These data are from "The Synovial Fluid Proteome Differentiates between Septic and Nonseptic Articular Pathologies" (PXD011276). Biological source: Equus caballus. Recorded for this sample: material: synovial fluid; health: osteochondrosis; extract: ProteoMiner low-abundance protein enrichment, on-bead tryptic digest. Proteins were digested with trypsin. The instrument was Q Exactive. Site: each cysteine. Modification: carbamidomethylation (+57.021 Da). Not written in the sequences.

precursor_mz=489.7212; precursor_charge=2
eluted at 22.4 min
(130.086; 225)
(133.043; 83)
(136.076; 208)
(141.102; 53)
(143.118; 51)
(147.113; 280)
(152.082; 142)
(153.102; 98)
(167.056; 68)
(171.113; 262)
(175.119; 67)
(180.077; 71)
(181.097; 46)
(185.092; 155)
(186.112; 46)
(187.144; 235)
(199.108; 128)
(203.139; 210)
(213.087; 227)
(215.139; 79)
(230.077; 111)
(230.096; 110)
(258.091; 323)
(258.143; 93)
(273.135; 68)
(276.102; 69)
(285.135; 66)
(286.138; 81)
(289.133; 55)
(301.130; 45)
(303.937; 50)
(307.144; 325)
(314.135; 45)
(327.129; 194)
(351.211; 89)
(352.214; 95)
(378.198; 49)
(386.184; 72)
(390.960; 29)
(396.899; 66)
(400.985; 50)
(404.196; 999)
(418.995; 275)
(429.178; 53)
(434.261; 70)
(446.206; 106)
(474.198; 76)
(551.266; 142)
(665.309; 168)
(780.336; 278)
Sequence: TPDNFPCK
Posterior probability: 99%
PTMs: only the fixed ones; Elemental formula: C42H63N11O14S; Monoisotopic mass: 977.4277 Da; Precursor error: +0.2 ppm; Cleavages seen: 6 of 7; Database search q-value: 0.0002; Species: Equus caballus; Order not shown by the fragments: T1-P2
Fragment ions: 130.086 is y(1)-17, 133.043 is immonium C(cam), 147.113 is y(1), 171.113 is a(2), 181.097 is b(2)-18, 185.092 is internal PD-28, 199.108 is b(2), 213.087 is internal PD, 230.077 is internal DN, 230.096 is internal PC-28, 258.091 is internal PC, 286.138 is a(3), 289.133 is y(2)-18, 307.144 is y(2), 314.135 is b(3), 327.129 is internal PDN, 386.184 is y(3)-18, 404.196 is y(3), 474.198 is internal PDNF, 551.266 is y(4), 665.309 is y(5), 780.336 is y(6)